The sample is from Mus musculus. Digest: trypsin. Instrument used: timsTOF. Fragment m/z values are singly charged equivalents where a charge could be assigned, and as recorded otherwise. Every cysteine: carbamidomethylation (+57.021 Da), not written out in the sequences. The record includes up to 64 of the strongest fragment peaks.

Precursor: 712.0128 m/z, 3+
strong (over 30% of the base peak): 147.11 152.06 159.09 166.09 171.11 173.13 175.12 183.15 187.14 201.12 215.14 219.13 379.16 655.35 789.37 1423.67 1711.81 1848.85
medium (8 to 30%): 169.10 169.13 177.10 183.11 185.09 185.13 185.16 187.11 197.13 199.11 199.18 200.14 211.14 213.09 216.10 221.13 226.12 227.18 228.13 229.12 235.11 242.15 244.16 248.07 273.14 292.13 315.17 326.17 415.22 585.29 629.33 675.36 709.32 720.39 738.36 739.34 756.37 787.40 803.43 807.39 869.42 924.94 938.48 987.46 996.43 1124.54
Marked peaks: nothing assigned
Rank 1: unidentified
Neutral mass: 2133.017 Da